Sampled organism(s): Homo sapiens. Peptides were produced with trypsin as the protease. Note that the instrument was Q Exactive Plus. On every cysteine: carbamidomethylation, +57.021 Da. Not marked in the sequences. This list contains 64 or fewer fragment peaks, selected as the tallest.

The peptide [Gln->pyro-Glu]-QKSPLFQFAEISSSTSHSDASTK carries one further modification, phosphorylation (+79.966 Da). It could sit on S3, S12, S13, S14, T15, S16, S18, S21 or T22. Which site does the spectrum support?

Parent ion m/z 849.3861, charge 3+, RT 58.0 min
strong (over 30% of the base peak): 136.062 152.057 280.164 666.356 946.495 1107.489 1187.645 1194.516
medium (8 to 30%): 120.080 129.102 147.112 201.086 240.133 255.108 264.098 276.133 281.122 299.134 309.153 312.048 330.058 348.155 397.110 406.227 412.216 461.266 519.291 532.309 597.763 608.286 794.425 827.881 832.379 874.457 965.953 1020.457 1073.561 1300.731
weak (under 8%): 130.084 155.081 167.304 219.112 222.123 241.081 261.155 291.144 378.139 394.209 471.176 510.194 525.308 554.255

The site of modification is S3; the peptide is [Gln->pyro-Glu]-QKS[Phospho]PLFQFAEISSSTSHSDASTK. It is S3, and not S12, that fits y12(2+) at 597.763, y16(2+) at 827.881 and y12 at 1194.516. ion(s): y16(2+) at 827.881, y11 at 1107.489 and y12 at 1194.516 | fits: S3 | does not fit: S13. It is S3, and not S14, that fits y16(2+) at 827.881, y11 at 1107.489 and y12 at 1194.516.

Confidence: 99%
Fragment matches:
ion	m/z
y1 +K	147.11
y4 +AST	406.23
y6 +SD	608.29
y8 +SH	832.38
y10 +ST	1020.46
y11 +S	1107.49
y12 +S	1194.52
y12(2+)	597.76
y16(2+)	827.88
b2 +[Gln->pyro-Glu]-QK	240.13
y1-H2O	129.10
y1-NH3	130.08
b2-H2O	222.12
b3-H3PO4	309.15
b3-H3PO4(2+)	155.08
b5-H3PO4	519.29
b6-H3PO4	666.36
b7-H3PO4	794.43
internal FAE	348.16
internal S[Phospho]PL	378.14
imm. F	120.08